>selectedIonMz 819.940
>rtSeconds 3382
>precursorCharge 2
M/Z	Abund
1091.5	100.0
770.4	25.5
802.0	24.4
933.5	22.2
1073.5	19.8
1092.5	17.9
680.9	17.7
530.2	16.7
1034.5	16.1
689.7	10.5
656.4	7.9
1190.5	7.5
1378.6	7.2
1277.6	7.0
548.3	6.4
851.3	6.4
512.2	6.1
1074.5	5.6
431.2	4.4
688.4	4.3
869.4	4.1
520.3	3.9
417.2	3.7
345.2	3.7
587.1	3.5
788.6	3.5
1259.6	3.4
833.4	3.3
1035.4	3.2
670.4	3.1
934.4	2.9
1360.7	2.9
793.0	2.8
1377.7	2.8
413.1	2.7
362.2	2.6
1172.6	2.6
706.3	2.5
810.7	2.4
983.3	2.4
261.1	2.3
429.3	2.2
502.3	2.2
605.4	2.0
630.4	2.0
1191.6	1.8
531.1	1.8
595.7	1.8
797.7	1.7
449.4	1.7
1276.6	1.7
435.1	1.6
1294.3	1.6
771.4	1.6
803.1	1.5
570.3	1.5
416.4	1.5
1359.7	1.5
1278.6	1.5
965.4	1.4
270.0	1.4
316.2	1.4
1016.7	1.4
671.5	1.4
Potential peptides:
1. FITSVGTYNPLTTPK (prob. 99%)
Theoretical neutral mass: 1637.8665 Da
Bonds covered: 9 of 14
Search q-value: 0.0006
Order not shown by the fragments: F1-I2, P10-T12, T13-K15
Marked peaks: 261.1 [b2], 345.2 [y3], 362.2 [b3], 431.2 [b4-18], 520.3 [a5], 530.2 [b5-18], 531.1 [b5-18 13C], 548.3 [b5], 605.4 [b6], 656.4 [y6], 680.9 [y13-18(2+)], 688.4 [b7-18], 689.7 [y13(2+)], 706.3 [b7], 770.4 [y7], 771.4 [y7 13C], 851.3 [b8-18], 869.4 [b8], 933.5 [y8], 934.4 [y8 13C], 965.4 [b9-18], 983.3 [b9], 1034.5 [y9], 1035.4 [y9 13C], 1073.5 [y10-18], 1091.5 [y10], 1092.5 [y10 13C], 1172.6 [y11-18], 1190.5 [y11], 1191.6 [y11 13C], 1259.6 [y12-18], 1276.6 [b12-18], 1360.7 [y13-18], 1377.7 [b13-18]

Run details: The proteins had been digested by trypsin. Acquired on LTQ Orbitrap Velos with CID. Low-resolution MS/MS; allow 0.5 m/z on fragment masses.